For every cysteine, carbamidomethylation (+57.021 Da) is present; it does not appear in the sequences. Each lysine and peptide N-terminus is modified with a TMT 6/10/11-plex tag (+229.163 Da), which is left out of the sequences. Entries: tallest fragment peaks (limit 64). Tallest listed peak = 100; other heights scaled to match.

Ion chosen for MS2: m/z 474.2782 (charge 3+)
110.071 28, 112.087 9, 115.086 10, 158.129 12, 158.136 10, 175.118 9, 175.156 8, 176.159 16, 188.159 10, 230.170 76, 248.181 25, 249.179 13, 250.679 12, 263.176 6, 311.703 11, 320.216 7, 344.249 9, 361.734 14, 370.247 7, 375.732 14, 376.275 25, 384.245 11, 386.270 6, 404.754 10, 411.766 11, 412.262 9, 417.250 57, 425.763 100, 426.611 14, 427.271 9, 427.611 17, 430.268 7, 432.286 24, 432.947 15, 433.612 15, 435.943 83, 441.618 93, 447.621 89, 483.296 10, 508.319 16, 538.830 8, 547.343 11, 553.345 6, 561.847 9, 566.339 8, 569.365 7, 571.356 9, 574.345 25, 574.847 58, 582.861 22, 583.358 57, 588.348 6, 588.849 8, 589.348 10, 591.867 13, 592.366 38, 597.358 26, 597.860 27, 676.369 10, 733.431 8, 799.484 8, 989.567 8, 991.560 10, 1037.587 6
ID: RRPQT[+79.9663]PK - very high
PTMs: phosphorylation on T5
Formula: C53[13C]8H108N17[15N]2O17P
Precursor error: +0.7 ppm
Matched intensity: 27%
Backbone bonds with an ion: 4 of 6
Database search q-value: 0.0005
Species: Homo sapiens
Measured neutral mass: 1419.813 Da
Order taken from the database: R2-P3, T5-P6
What each peak is:
110.071 28 [n/a], 112.087 9 [imm. R-NH3], 115.086 10 [n/a], 158.129 12 [n/a], 158.136 10 [n/a], 175.118 9 [n/a], 175.156 8 [n/a], 176.159 16 [n/a], 188.159 10 [n/a], 230.170 76 [intact tag], 248.181 25 [n/a], 249.179 13 [n/a], 250.679 12 [n/a], 263.176 6 [b2-NH3++], 311.703 11 [b3-NH3++], 320.216 7 [b3++], 344.249 9 [n/a], 361.734 14 [n/a], 370.247 7 [n/a], 375.732 14 [b4-NH3++], 376.275 25 [y1], 384.245 11 [b4++], 386.270 6 [b1], 404.754 10 [n/a], 411.766 11 [n/a], 412.262 9 [n/a], 417.250 57 [n/a], 425.763 100 [b5-H3PO4++], 426.611 14 [n/a], 427.271 9 [n/a], 427.611 17 [n/a], 430.268 7 [n/a], 432.286 24 [n/a], 432.947 15 [n/a], 433.612 15 [n/a], 435.943 83 [n/a], 441.618 93 [precursor-H3PO4+++], 447.621 89 [n/a], 483.296 10 [n/a], 508.319 16 [n/a], 538.830 8 [n/a], 547.343 11 [n/a], 553.345 6 [n/a], 561.847 9 [n/a], 566.339 8 [n/a], 569.365 7 [n/a], 571.356 9 [n/a], 574.345 25 [n/a], 574.847 58 [n/a], 582.861 22 [n/a], 583.358 57 [n/a], 588.348 6 [n/a], 588.849 8 [n/a], 589.348 10 [n/a], 591.867 13 [n/a], 592.366 38 [n/a], 597.358 26 [n/a], 597.860 27 [n/a], 676.369 10 [n/a], 733.431 8 [n/a], 799.484 8 [n/a], 989.567 8 [n/a], 991.560 10 [n/a], 1037.587 6 [n/a]

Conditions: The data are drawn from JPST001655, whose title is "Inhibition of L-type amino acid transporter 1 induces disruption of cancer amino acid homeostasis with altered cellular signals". The specimen is from Homo sapiens. Sample details: material: biliary tract cancer cells; strain: KKU-213; time: 30 min; extract: Fe(III)-IMAC phosphopeptide enrichment. Proteolytic enzyme: trypsin. Tandem mass spectra were obtained on Q Exactive.